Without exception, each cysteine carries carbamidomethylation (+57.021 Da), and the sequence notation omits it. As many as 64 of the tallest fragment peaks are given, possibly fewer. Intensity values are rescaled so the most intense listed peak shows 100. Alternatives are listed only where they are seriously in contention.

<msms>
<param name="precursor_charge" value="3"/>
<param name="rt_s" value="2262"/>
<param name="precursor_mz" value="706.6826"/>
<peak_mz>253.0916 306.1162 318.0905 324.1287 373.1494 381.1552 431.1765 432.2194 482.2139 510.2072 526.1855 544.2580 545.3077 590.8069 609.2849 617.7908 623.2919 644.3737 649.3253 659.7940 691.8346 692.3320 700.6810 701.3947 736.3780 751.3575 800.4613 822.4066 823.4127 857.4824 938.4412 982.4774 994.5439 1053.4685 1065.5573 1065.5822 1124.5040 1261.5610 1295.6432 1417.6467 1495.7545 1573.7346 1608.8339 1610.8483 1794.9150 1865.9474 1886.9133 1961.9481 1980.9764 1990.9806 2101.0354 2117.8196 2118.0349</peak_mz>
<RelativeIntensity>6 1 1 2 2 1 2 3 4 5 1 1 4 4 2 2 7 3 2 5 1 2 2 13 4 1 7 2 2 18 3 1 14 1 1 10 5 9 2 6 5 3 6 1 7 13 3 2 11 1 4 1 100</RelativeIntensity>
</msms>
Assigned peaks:
2118.0349 prec
857.4824 y9
994.5439 y10
701.3947 y7
1865.9474 y18
1980.9764 y19
1065.5822 y11
1261.5610 b11
623.2919 b5
800.4613 y8
1794.9150 y17
1417.6467 b13
253.0916 b2
1608.8339 y16
1495.7545 y15
510.2072 b4
659.7940 b12(2+)
1124.5040 b10
590.8069 y12(2+)
482.2139 a4
545.3077 y5
736.3780 b6
1886.9133 b18
432.2194 y4
1573.7346 b15
644.3737 y6
938.4412 b8
373.1494 DAW internal
1295.6432 y13
324.1287 b3
700.6810 prec-H2O(3+)
431.1765 LSDD internal
823.4127 b7
306.1162 b3-H2O
1053.4685 b9
691.8346 y14(2+)
318.0905 SDD internal
982.4774 y19-NH3(2+)
Matches:
#1 HDAWLLSDDAHGVGVLAEGR (firm)
Mods: none
Theoretical neutral mass: 2117.0290 Da
Share of listed intensity explained: 92%
Bonds covered: 17 of 19
Precursor neutral mass: 2117.026 Da

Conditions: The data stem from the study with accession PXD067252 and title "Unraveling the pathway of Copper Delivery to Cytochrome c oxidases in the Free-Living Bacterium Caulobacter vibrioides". The sample comes from Caulobacter vibrioides NA1000. Sample details: strain: NA1000; material: whole cells. Digest: trypsin. The instrument was timsTOF Pro.